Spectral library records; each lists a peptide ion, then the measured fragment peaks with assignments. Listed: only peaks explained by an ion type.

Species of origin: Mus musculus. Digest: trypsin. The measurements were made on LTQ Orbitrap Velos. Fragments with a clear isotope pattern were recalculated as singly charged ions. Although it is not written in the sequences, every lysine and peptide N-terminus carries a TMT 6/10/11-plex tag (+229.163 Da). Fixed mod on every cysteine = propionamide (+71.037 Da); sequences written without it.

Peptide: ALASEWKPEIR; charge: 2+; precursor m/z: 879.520
pic 175.119 / 22 y1
pic 227.104 / 3 int PE
pic 230.171 / 61 cleaved tag
pic 271.178 / 2 y2-NH3
pic 273.213 / 24 a1
pic 288.204 / 32 y2
pic 301.208 / 42 b1
pic 386.296 / 8 a2
pic 414.292 / 24 b2
pic 457.335 / 3 a3
pic 485.330 / 14 b3
pic 497.273 / 4 y4-NH3
pic 514.299 / 20 y4
pic 529.324 / 2 y6++
pic 544.348 / 2 int WK
pic 572.363 / 6 b4
pic 672.878 / 2 y9++
pic 673.409 / 6 a5
pic 701.406 / 17 b5
pic 760.420 / 2 int SEWK
pic 854.529 / 5 y5-NH3
pic 859.494 / 3 a6
pic 887.488 / 6 b6
pic 1040.610 / 2 y6-NH3
pic 1057.641 / 17 y6
pic 1186.677 / 5 y7
pic 1216.746 / 3 a7
pic 1244.745 / 13 b7
pic 1273.712 / 17 y8
pic 1327.723 / 2 y9-NH3
pic 1344.750 / 21 y9
pic 1457.836 / 19 y10
pic 1470.835 / 10 b9
pic 1758.036 / 100 precursor
ID confidence: almost certain, 99%